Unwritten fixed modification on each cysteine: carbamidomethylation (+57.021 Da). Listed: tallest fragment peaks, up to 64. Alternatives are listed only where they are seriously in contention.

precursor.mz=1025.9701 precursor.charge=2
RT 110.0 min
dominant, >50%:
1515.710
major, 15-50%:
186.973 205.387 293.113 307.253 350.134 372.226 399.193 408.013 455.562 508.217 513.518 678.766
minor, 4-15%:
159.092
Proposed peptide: YEGWPEVVEMEGCIPQK
Match confidence: strong, 90%
Modified residues: only the fixed ones | Chemical formula: C91H135N21O29S2 | Theoretical neutral mass: 2049.9176 Da | Share of listed intensity explained: 49% | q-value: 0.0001 | Protein: Protein FAM3C (Fam3c, Q91VU0) | Residues: 209-225 | Species: Mus musculus
Fragment ions: y3 372.226, y13 1515.710, b2 293.113, b3 350.134, immonium W 159.092

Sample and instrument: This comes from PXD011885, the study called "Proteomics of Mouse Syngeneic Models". The biological material was derived from Mus musculus. Experimental condition: strain: LLCsr; tumor type: lung cancer; extract: membrane-enriched fraction. Proteins were cut into peptides with trypsin. Spectra were acquired by HCD fragmentation; the instrument was Q Exactive.